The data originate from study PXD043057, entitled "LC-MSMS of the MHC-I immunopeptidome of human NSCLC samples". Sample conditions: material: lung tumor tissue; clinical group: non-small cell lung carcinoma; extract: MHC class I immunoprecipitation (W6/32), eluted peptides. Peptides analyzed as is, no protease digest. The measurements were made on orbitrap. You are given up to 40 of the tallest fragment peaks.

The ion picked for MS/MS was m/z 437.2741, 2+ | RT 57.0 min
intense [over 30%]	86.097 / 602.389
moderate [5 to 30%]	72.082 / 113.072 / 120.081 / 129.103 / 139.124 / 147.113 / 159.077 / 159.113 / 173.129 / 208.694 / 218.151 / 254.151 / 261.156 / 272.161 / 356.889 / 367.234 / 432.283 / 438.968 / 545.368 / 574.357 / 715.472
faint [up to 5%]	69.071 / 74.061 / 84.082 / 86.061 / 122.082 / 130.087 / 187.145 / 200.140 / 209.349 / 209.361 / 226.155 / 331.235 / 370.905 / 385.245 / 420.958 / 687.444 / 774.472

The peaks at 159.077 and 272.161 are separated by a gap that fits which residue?
They sit 113.084 apart, and that matches leucine or isoleucine (L/I) (residue mass 113.084).

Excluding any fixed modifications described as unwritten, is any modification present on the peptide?
None to report.

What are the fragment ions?
y1 +K = 147.113 | y2 +A = 218.151 | y3 +I = 331.235 | y4 +T = 432.283 | y5 +L = 545.368 | y6 +G = 602.389 | y7 +I = 715.472 | b2 +GT = 159.077 | b3 +I = 272.161 | y1-H2O = 129.103 | y1-NH3 = 130.087 | y2-H2O = 200.140 | b3-H2O = 254.151 | int. TIGL = 385.245 | immonium T = 74.061 | immonium K-NH3 = 84.082 | immonium L/I = 86.097

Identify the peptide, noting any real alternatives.
1. GTIGLTIAK (confident, 99%)

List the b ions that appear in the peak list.
b2 and b3.

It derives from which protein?
NAD(P) transhydrogenase, mitochondrial (NNT, Q13423), residues 684 to 692.